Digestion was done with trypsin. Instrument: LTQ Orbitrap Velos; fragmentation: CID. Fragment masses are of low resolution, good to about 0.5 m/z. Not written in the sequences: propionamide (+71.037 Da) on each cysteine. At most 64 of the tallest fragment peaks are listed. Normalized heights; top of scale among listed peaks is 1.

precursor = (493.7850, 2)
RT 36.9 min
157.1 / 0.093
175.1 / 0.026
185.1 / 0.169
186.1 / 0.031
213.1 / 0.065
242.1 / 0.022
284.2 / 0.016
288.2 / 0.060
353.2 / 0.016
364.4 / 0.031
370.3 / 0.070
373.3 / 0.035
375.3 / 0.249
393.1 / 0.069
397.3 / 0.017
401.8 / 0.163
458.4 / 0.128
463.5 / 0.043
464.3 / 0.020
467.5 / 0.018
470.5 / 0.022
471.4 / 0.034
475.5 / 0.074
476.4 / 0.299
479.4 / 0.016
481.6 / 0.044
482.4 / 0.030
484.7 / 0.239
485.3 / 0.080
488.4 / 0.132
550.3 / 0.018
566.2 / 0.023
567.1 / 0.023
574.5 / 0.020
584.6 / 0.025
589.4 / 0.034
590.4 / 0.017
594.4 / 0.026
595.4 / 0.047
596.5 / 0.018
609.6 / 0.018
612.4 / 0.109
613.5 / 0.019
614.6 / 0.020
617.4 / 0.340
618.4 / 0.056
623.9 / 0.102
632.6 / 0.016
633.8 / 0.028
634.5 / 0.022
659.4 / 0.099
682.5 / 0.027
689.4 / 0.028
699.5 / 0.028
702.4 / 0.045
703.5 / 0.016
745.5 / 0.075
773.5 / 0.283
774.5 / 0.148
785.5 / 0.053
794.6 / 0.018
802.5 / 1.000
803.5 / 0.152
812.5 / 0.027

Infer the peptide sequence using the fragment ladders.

With a charge of 2+, the precursor at m/z 493.7850 amounts to 985.555 Da as a neutral molecule.

Series: y; read from: C-terminus; start: water plus a proton (19.018):
y1 175.1: +156.1 = R
y2 288.2: +113.1 = L/I
y3 375.3: +87.1 = S
y4 488.4: +113.1 = L/I
y5 617.4: +129.0 = E
y6 745.5: +128.1 = K/Q
y7 802.5: +57.0 = G
What remains between the final y ion and the whole peptide (MH+)? 184.1 = a gap (could be A + L/I, or P + S, in either order)

From the N-terminus, the b series, with one proton (1.007) as its origin:
b2 185.1: +184.1 = a gap (could be A + L/I, or P + S, in either order)
b3 242.1: +57.0 = G
b4 370.3: +128.2 = K/Q
b6 612.4: +242.1 = a gap (could be E + L/I, or K/Q + N, in either order)
b7 699.5: +87.1 = S
b8 812.5: +113.0 = L/I
What is left from the last b ion to MH+ less water: 156.1 = R

Together the steps give <184.1>G(K/Q)ELSLR, with each open stretch written as its mass. Mass does not tell L from I, so L stands for either.

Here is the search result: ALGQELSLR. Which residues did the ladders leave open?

AL accounts for the 184.1 gap (calc. 184.121).
Peptide mass: 985.556 Da (calculated).

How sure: 99%
Fragment annotation: 802.5 y7; 617.4 y5; 375.3 y3; 484.7 precursor-H2O^2; 185.1 b2; 401.8 y7^2; 803.5 y7 isotope; 488.4 y4; 458.4 y8^2; 612.4 b6; 157.1 y1-H2O or a2; 745.5 y6; 370.3 b4; 288.2 y2; 618.4 y5 isotope; 785.5 y7-NH3; 595.4 b6-NH3; 373.3 y6^2; 699.5 b7; 812.5 b8; 175.1 y1; 594.4 b6-H2O; 242.1 b3; 613.5 b6 isotope; 596.5 b6-NH3 isotope